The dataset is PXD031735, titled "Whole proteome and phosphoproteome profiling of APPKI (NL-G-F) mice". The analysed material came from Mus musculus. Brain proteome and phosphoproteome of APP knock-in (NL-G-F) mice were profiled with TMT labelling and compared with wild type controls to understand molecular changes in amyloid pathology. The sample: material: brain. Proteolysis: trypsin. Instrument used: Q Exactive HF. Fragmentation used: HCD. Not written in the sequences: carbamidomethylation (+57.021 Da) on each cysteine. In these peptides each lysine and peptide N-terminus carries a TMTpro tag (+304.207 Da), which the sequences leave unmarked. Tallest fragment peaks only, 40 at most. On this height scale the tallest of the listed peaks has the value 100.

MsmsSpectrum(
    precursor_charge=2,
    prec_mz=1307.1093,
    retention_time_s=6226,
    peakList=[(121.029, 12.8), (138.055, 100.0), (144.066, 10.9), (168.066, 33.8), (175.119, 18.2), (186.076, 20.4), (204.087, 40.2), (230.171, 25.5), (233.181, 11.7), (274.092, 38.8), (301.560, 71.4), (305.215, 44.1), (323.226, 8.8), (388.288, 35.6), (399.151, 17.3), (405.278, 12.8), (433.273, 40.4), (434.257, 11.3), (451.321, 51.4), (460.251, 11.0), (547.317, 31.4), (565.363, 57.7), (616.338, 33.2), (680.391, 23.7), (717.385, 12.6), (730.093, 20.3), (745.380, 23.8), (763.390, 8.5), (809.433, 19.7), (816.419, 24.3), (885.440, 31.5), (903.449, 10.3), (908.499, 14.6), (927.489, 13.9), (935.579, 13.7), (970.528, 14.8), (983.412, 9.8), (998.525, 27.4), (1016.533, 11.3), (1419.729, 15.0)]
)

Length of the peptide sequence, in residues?
Its length is 17 residues.

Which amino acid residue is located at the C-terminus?
That is lysine (K).

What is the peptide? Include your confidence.
1) QNS(+79.97)EAS(+79.97)LPGEDIVEDNK - 99%

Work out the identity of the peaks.
451.321: y1
565.363: y2
680.391: y3
809.433: y4
908.499: y5
1419.729: y10
433.273: b1
547.317: b2
616.338: b3-H3PO4
745.380: b4-H3PO4
816.419: b5-H3PO4
983.412: b6-H3PO4
405.278: a1
399.151: internal PGED
305.215: tag ion

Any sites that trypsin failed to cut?
None.

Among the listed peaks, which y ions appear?
y1, y2, y3, y4, y5 and y10.

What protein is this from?
Potassium voltage-gated channel, subfamily Q, member 2 (Kcnq2, B7ZBW2), residues 475 to 491.

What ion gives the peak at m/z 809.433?
m/z 809.433 is labelled y4, which refers to the last 4 residues (EDNK), charge 1+.